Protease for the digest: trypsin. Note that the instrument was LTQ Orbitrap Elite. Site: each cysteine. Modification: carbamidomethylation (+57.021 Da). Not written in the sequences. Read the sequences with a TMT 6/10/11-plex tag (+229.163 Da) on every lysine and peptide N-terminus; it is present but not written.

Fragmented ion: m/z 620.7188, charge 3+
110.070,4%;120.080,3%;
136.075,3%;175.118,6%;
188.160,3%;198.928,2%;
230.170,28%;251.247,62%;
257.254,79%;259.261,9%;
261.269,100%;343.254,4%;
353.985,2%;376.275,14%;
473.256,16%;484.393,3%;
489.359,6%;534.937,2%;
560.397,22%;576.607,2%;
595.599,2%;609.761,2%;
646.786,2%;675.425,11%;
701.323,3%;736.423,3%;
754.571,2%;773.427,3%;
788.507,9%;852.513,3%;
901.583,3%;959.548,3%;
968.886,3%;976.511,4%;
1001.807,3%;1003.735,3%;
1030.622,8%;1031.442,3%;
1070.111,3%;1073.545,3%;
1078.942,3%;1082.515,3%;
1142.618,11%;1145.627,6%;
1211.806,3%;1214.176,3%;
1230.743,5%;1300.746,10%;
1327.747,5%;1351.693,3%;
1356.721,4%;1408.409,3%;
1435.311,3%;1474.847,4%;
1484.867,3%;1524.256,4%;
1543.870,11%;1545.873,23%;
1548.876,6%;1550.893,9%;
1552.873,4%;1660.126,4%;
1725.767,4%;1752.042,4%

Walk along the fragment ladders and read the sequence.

Charge 3+ and m/z 620.7188 put the neutral mass of the precursor at 1859.135 Da.

y series from the C-terminal end, starting value H2O + H+ (19.018):
y1 376.275: +357.257 = K(+229.16)
y2 489.359: +113.084 = L/I
y3 560.397: +71.038 = A
y4 675.425: +115.028 = D
y5 788.507: +113.082 = L/I
y6 901.583: +113.076 = L/I
y7 1030.622: +129.039 = E
From the final y ion to the whole peptide (MH+): 829.52 = residues left unassigned

Beginning at a proton (1.007), read the b ions from the N-terminus:
b? 473.256: +472.249 = a mass that would fit D + Q, or E + N, or G + W, after taking off the terminal +229.16
b? 959.548: +486.292 = a mass that would fit E + K(+229.16)
b? 1300.746: +341.198 = residues left unassigned
b? 1484.867: +184.121 = a mass that would fit A + L/I
Delta mass, final b ion to full peptide (MH+ minus water): 357.26 = K(+229.16)

From b 473.256, y 1030.622 and the neutral mass: 357.27 = K(+229.16)

Result: (472.249 Da)KELLDALK, incomplete where a mass is shown. L = Leu or Ile.

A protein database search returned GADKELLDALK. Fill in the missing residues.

The gap of 472.249 is (tmt)-GAD, calculated 472.248.
Peptide mass: 1859.134 Da (calculated).

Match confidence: 99%
Annotation: 230.170 cleaved tag, 560.397 y3, 473.256 b3, 376.275 y1, 675.425 y4, 1300.746 b8, 788.507 y5, 1030.622 y7, 489.359 y2, 1484.867 b10, 901.583 y6, 959.548 b5